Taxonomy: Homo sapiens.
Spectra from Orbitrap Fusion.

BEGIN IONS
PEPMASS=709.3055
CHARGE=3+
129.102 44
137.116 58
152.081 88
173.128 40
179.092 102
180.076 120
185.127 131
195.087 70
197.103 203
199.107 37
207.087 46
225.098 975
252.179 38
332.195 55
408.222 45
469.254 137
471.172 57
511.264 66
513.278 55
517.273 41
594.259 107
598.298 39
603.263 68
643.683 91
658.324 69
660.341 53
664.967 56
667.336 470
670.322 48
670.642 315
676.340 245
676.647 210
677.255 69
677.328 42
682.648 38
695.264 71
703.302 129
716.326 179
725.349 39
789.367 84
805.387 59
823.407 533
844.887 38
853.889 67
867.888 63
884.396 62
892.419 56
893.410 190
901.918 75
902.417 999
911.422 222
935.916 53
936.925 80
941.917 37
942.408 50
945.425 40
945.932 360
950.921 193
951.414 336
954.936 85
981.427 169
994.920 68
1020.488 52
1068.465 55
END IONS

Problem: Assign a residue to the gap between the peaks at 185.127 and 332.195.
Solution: The spacing comes out at 147.068. That corresponds to phenylalanine (F), residue mass 147.068.

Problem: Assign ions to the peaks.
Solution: 185.127 -> y1; 332.195 -> y2; 469.254 -> y3; 598.298 -> y4; 823.407 -> y6; 716.326 -> y10^2; 951.414 -> y14^2; 994.920 -> y15^2; 225.098 -> b2; 695.264 -> b6; 1020.488 -> y8-H3PO4; 667.336 -> y10-H3PO4^2; 789.367 -> y12-H3PO4^2; 853.889 -> y13-H3PO4^2; 902.417 -> y14-H3PO4^2; 942.408 -> y14-H2O^2; 945.932 -> y15-H3PO4^2; 207.087 -> b2-H2O; 677.255 -> b6-H2O; 603.263 -> b10-H3PO4^2; 197.103 -> a2; 676.647 -> precursor-H3PO4^3; 703.302 -> precursor-H2O^3; 471.172 -> internal PEED

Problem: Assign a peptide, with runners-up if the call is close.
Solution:
1. HSPEEDFR[Label:13C(6)15N(4)]QS[Phospho]PQEHFR[Label:13C(6)15N(4)], 99%

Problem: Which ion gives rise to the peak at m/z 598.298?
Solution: The ion observed at m/z 598.298 is y4. It represents the last 4 residues (EHFR), charge 1+.